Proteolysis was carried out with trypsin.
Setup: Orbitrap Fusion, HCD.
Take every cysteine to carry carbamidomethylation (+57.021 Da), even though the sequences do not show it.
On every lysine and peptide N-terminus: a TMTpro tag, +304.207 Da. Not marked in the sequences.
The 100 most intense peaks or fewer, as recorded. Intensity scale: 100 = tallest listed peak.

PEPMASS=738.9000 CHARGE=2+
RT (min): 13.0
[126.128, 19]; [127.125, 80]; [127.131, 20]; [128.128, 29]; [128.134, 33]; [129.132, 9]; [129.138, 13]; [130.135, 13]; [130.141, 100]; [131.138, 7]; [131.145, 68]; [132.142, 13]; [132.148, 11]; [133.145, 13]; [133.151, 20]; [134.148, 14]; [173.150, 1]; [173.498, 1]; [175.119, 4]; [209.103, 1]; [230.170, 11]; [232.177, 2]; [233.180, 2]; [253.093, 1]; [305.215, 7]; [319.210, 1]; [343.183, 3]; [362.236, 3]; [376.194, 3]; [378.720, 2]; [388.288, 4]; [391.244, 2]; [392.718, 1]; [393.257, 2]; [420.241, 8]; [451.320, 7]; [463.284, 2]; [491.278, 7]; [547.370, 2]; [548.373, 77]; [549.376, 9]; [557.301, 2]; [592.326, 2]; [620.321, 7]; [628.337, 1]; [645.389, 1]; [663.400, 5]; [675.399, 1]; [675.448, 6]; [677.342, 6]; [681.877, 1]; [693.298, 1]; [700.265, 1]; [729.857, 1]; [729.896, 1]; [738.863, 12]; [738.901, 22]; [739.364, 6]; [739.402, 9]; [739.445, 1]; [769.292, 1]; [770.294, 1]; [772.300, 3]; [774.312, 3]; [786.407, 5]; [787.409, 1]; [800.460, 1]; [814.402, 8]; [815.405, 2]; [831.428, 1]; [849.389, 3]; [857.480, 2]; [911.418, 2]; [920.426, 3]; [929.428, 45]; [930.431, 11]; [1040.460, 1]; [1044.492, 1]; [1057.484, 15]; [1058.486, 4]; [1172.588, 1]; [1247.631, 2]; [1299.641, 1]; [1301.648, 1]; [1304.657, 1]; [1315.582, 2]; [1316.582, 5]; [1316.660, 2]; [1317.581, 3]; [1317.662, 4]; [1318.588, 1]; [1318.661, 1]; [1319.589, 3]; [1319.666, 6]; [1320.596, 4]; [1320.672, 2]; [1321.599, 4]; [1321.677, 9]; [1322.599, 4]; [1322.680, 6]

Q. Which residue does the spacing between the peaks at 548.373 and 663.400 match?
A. The observed gap, 115.027, agrees with the residue mass of aspartate (D), 115.027.

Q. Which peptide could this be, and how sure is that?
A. GEEGHDPK
P(correct): 99%

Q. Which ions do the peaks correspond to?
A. 126.128 (reporter); 127.125 (reporter); 127.131 (reporter); 128.128 (reporter); 128.134 (reporter); 129.132 (reporter); 129.138 (reporter); 130.135 (reporter); 130.141 (reporter); 131.138 (reporter); 131.145 (reporter); 132.142 (reporter); 132.148 (reporter); 133.145 (reporter); 133.151 (reporter); 134.148 (reporter); 253.093 (HD internal); 305.215 (cleaved tag); 362.236 (b1); 420.241 (y5-H2O++); 451.320 (y1); 463.284 (a2); 491.278 (b2); 548.373 (y2); 549.376 (y2 13C); 592.326 (a3); 620.321 (b3); 645.389 (y3-H2O); 663.400 (y3); 677.342 (b4); 729.896 (precursor-H2O++); 738.901 (precursor++); 739.402 (precursor++ 13C); 786.407 (a5); 787.409 (a5 13C); 800.460 (y4); 814.402 (b5); 815.405 (b5 13C); 857.480 (y5); 911.418 (b6-H2O); 929.428 (b6); 930.431 (b6 13C)

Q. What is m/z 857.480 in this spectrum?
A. m/z 857.480 is y5: the last 5 residues (GHDPK), charge 1+.